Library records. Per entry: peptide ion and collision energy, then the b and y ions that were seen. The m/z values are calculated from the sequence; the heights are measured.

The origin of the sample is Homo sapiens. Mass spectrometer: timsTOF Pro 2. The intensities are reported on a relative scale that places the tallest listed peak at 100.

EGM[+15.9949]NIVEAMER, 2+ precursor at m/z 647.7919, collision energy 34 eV
peak 734.350 100.00 <y6>
peak 635.282 67.48 <y5>
peak 506.239 66.99 <y4>
peak 660.302 30.59 <b6>
peak 448.150 26.95 <b4>
peak 435.202 25.73 <y3>
peak 847.434 21.61 <y7>
peak 561.234 20.87 <b5>
peak 789.345 17.96 <b7>
peak 304.162 17.24 <y2>
peak 1108.513 14.56 <y9>
peak 961.477 8.98 <y8>

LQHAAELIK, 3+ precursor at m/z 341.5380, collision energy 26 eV
peak 521.283 100.00 <b5>
peak 450.246 91.02 <b4>
peak 391.232 87.01 <y7²⁺>
peak 644.398 66.02 <y6>
peak 502.324 56.98 <y4>
peak 650.326 54.98 <b6>

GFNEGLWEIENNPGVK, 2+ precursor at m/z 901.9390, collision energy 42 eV
peak 999.511 100.00 <y9>
peak 757.384 74.22 <y7>
peak 319.140 71.83 <b3>
peak 618.288 71.83 <b6>
peak 933.410 50.59 <b8>
peak 804.367 46.07 <b7>
peak 400.255 43.95 <y4>
peak 514.298 43.04 <y5>
peak 870.468 39.40 <y8>
peak 1185.590 39.09 <y10>
peak 1355.695 26.05 <y12>
peak 1403.623 24.85 <b12>
peak 628.341 21.52 <y6>
peak 448.183 19.70 <b4>
peak 505.204 18.48 <b5>
peak 1175.537 16.06 <b10>
peak 1046.494 14.55 <b9>
peak 1298.674 12.43 <y11>
peak 1289.580 6.67 <b11>

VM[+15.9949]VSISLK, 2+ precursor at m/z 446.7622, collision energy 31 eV
peak 646.413 100.00 <y6>
peak 793.449 70.36 <y7>
peak 346.180 54.49 <b3>
peak 460.313 35.18 <y4>
peak 547.345 30.35 <y5>

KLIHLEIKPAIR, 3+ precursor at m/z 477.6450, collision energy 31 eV
peak 456.293 100.00 <y4>
peak 826.515 44.34 <y7>
peak 734.456 38.48 <b6>
peak 413.761 36.18 <y7²⁺>
peak 939.599 35.82 <y8>
peak 538.832 24.29 <y9²⁺>
peak 584.388 22.52 <y5>
peak 651.916 22.34 <y11²⁺>
peak 595.374 21.63 <y10²⁺>
peak 697.472 20.57 <y6>
peak 349.240 16.14 <y6²⁺>
peak 359.240 16.14 <y3>
peak 492.329 12.41 <b4>
peak 470.303 12.23 <y8²⁺>
peak 1076.657 10.82 <y9>
peak 847.540 9.58 <b7>
peak 242.186 8.69 <b2>
peak 605.413 7.80 <b5>

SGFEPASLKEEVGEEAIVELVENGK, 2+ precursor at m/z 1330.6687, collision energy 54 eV
peak 1331.648 100.00 <b13>
peak 447.220 98.97 <y4>
peak 1386.711 92.87 <y13>
peak 1046.515 61.23 <b10>
peak 1200.647 59.18 <y11>
peak 917.473 42.85 <b9>
peak 589.262 40.82 <b6>
peak 789.378 37.74 <b8>
peak 1589.733 36.74 <b15>

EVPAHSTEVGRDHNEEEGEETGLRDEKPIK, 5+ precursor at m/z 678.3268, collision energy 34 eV
peak 986.977 100.00 <y17²⁺>
peak 736.391 95.61 <y13²⁺>
peak 707.880 82.42 <y12²⁺>
peak 708.337 76.90 <b13²⁺>
peak 621.299 68.12 <b6>
peak 357.250 59.33 <y3>
peak 1007.479 57.13 <b10>
peak 865.434 49.44 <y15²⁺>
peak 1658.752 9.89 <b15>

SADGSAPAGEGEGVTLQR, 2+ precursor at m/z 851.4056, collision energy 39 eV
peak 418.157 100.00 <b5>
peak 1213.617 78.71 <y12>
peak 673.399 77.78 <y6>
peak 489.194 62.06 <b6>
peak 859.463 61.13 <y8>
peak 1045.527 39.82 <y10>

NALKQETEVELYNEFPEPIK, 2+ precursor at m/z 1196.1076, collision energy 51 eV
peak 684.367 100.00 <b6>
peak 357.250 88.09 <y3>
peak 299.171 75.24 <b3>
peak 785.415 72.46 <b7>
peak 427.266 69.73 <b4>
peak 1255.653 64.21 <b11>
peak 486.292 59.62 <y4>
peak 914.458 48.63 <b8>
peak 583.345 47.71 <y5>
peak 1013.526 45.87 <b9>
peak 1418.716 45.87 <b12>
peak 555.325 44.95 <b5>
peak 973.499 44.95 <y8>
peak 730.413 44.04 <y6>
peak 1249.646 37.62 <y10>
peak 859.456 35.79 <y7>
peak 1136.562 34.86 <y9>
peak 1477.757 31.20 <y12>
peak 1142.569 24.77 <b10>
peak 1378.689 22.94 <y11>

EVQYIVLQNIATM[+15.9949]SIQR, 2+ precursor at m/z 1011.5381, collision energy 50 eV
peak 822.414 100.00 <y7>
peak 1290.683 74.17 <y11>
peak 357.177 69.87 <b3>
peak 503.294 64.50 <y4>
peak 751.377 59.13 <y6>
peak 650.329 55.91 <y5>
peak 633.324 47.31 <b5>
peak 1177.599 39.79 <y10>
peak 1389.752 9.68 <y12>